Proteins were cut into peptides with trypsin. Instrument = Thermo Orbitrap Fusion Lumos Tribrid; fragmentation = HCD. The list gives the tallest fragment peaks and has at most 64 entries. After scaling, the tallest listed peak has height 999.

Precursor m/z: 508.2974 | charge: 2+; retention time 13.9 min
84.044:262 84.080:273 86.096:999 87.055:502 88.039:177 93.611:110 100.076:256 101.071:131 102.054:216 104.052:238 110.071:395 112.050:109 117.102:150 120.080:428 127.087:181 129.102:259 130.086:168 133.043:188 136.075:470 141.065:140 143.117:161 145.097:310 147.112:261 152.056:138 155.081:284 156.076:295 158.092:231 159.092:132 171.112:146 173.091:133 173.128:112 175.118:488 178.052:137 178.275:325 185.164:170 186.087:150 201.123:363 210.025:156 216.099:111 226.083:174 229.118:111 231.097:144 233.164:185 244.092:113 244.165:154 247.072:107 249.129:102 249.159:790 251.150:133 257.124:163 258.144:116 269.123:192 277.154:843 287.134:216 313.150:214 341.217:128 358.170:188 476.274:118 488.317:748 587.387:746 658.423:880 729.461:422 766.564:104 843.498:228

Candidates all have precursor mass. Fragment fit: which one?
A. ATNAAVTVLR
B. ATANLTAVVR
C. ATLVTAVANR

A - ATNAAVTVLR. Counting the matched b and y ions gives 9 for A, 5 for B and 3 for C.

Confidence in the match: near certain
Explained peaks: 86.096 L/I immonium | 87.055 N immonium | 145.097 a2 | 155.081 b2-H2O | 158.092 y1-NH3 | 173.091 b2 | 175.118 y1 | 257.124 NAA internal | 269.123 b3-H2O | 287.134 b3 | 358.170 b4 | 488.317 y4 | 587.387 y5 | 658.423 y6 | 729.461 y7 | 843.498 y8